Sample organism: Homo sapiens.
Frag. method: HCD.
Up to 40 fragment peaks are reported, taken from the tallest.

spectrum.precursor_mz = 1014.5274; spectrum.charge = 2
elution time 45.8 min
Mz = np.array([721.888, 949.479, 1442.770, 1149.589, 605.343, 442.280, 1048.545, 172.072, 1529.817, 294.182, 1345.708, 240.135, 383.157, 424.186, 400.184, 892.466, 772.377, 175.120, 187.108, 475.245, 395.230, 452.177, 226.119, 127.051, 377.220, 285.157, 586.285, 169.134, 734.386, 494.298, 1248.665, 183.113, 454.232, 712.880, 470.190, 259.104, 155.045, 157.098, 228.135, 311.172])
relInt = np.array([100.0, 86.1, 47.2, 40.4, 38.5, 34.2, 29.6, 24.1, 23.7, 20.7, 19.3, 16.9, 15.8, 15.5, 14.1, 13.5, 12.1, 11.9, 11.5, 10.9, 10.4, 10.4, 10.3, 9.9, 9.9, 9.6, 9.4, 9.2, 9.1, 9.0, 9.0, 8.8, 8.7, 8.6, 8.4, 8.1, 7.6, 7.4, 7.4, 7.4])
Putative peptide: GNLDVSPPVTVGGTEYPLGR
P(correct): 99%
Other candidates: n/a
Elemental formula: C89H142N24O30
Monoisotopic mass: 2027.0324 Da
Mass error: +3.9 ppm
Protein: Protein-arginine deiminase type-1 (PADI1, Q9ULC6)
Position in protein: 410-429
Taxon: Homo sapiens
Order not fixed by the main ion series: G1-N2, V5-S6, G12-T14, P17-G19
Fragment assignments:
b(2)-NH3	155.05
internal VG	157.10
b(2)	172.07
y(1)	175.12
internal VS	187.11
internal NL	228.14
b(3)	285.16
internal PPV	294.18
b(4)-NH3	383.16
internal PPVT	395.23
b(4)	400.18
y(4)	442.28
internal PPVTV	494.30
b(6)	586.29
y(5)	605.34
y(14)-H2O²⁺	712.88
y(14)²⁺	721.89
y(6)	734.39
y(9)	949.48
y(10)	1048.55
y(11)	1149.59
y(12)	1248.67
y(13)	1345.71
y(14)	1442.77